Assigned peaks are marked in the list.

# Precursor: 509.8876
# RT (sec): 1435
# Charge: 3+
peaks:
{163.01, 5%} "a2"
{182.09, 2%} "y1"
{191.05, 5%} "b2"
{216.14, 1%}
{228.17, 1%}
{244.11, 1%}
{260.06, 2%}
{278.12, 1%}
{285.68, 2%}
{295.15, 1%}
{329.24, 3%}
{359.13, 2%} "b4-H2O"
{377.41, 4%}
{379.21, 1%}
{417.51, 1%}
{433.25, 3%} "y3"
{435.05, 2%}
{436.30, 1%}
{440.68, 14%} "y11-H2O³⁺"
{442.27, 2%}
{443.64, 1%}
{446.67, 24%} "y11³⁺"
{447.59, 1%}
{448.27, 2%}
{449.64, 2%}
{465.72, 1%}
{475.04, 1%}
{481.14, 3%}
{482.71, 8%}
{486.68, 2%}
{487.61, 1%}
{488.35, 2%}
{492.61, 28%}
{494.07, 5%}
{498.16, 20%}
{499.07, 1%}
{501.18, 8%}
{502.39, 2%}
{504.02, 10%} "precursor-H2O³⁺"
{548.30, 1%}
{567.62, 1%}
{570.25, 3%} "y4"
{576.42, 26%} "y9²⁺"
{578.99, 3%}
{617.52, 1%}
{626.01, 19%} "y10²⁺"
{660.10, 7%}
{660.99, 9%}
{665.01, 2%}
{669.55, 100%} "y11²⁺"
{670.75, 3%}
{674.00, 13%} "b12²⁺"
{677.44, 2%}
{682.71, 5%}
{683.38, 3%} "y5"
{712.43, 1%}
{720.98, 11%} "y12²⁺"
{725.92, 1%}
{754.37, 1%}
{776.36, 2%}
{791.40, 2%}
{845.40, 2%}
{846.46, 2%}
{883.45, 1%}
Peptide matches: {"SCSVMHEALHNHY": "99%"}
Mods: none | Elemental formula: C64H94N20O20S2 | Monoisotopic mass: 1526.6395 Da | Mass error: +1.0 ppm | Bonds covered: 8 of 12 | Precursor neutral mass: 1526.641 Da | Residues whose order the peaks leave open: M5-A8, N11-H12

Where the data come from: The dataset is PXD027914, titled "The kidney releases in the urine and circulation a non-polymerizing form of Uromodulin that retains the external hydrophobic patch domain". Sample organism: Homo sapiens. Recorded for this sample: method: Orbitrap Fusion Lumos, chymotrypsin digest, CID. Protease for the digest: chymotrypsin. Acquired with CID fragmentation. Expect fragment mass errors of up to 0.5 m/z.